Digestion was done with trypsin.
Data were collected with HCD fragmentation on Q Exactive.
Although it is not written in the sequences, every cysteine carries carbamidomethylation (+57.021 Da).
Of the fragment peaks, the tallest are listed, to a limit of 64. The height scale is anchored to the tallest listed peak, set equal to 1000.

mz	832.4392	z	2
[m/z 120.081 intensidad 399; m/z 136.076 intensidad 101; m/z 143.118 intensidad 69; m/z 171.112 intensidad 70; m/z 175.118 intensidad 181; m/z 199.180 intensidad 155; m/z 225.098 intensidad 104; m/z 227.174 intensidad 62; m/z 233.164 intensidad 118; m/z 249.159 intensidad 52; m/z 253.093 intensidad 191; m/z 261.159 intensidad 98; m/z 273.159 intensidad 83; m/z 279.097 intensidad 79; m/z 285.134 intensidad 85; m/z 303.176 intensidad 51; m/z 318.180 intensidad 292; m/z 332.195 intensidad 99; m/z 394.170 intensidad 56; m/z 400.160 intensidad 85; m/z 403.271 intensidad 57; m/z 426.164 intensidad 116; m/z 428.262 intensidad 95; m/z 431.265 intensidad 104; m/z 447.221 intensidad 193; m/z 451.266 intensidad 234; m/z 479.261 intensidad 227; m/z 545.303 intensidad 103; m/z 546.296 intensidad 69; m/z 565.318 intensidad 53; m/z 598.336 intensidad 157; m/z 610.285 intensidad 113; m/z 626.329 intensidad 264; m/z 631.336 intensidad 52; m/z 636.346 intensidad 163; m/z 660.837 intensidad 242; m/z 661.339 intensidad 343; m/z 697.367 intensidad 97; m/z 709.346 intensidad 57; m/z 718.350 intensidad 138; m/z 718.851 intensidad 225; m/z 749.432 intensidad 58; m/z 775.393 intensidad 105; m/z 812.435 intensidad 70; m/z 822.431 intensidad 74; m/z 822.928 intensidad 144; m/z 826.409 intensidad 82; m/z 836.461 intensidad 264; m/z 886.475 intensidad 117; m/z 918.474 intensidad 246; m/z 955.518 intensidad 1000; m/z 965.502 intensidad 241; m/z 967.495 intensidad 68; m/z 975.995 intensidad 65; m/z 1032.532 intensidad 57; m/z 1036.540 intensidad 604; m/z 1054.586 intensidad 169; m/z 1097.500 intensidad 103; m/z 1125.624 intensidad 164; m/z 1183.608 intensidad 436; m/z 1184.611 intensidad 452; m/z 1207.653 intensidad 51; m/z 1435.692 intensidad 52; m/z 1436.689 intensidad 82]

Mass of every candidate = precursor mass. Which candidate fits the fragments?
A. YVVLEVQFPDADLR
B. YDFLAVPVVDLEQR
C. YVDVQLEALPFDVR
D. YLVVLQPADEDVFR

Option B: YDFLAVPVVDLEQR. Compare the matched b and y ions: 1 for A, 9 for B, 2 for C and 1 for D.

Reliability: secure, 99%
Peak identities: 175.118 = y1 | 303.176 = y2 | 545.303 = y4 | 955.518 = y8 | 1054.586 = y9 | 1125.624 = y10 | 279.097 = b2 | 426.164 = b3 | 610.285 = b5 | 332.195 = int. FLA | 431.265 = int. FLAV | 447.221 = int. DFLA | 120.081 = Imm-F | 136.076 = Imm-Y
Likely also present: LLDHFAESIANYLR, charge 2, m/z 831.44; its peaks: 227.174 = b2 | 451.266 = y3 | 479.261 = b4 | 626.329 = b5 | 636.346 = y5 | 697.367 = b6 | 749.432 = y6 | 826.409 = b7 | 836.461 = y7 | 965.502 = y8 | 1036.540 = y9 | 1183.608 = y10 | 1435.692 = y12